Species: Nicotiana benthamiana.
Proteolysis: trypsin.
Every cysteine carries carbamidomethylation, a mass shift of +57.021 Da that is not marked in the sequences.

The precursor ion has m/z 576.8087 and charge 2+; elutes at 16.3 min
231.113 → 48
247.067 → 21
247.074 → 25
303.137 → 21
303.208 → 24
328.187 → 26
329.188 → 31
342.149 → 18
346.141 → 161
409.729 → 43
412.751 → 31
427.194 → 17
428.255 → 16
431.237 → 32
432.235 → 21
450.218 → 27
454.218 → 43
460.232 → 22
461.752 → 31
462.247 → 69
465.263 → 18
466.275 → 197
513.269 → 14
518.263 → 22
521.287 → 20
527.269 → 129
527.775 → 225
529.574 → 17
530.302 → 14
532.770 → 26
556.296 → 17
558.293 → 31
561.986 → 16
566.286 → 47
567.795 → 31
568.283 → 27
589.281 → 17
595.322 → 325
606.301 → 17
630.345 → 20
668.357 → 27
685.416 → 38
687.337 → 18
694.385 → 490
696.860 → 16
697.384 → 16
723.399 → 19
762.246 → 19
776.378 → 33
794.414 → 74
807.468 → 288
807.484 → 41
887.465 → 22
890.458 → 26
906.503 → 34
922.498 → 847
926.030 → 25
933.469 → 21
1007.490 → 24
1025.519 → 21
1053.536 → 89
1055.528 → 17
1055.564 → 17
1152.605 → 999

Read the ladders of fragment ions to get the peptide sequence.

The precursor at m/z 576.8087 with charge 2+ has a neutral mass of 1151.603 Da.

The y series goes from the C-terminus, and its starting value is water plus a proton (19.018):
y2 303.208: +284.190 = a gap that may be K + R (this step gives no order)
y3 466.275: +163.067 = Y
y4 595.322: +129.047 = E
y5 694.385: +99.063 = V
y6 807.468: +113.083 = L/I
y7 922.498: +115.030 = D
y8 1053.536: +131.038 = M
Gap from the last y ion to MH+: 99.07 = V

b series, read from the N-terminus, beginning at a proton (1.007):
b2 231.113: +230.106 = a gap that may be E + T, or M + V (this step gives no order)
b3 346.141: +115.028 = D
b5 558.293: +212.152 = a gap that may be L/I + V (this step gives no order)
b6 687.337: +129.044 = E
From the last b ion to the whole peptide (MH+, less water): 447.26 = a gap, not read here

That gives VMDLVEY<284.190>; these steps do not settle the rest. L = Leu or Ile.

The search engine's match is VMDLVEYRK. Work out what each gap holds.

The gap of 284.190 is RK, calculated 284.196.
Its calculated mass is 1151.601 Da, and the precursor gives 1151.603.

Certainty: 0.99
Annotated peaks: b2+ = 231.113, int. MD = 247.074, y2+ = 303.208, int. DLV = 328.187, b3+ = 346.141, y7++ = 461.752, y3+ = 466.275, y8-H2O++ = 518.263, y8++ = 527.269, a5+ = 530.302, b5+ = 558.293, prec-H2O++ = 567.795, y4+ = 595.322, b6+ = 687.337, y5+ = 694.385, y6+ = 807.468, y7+ = 922.498, y8+ = 1053.536, prec+ = 1152.605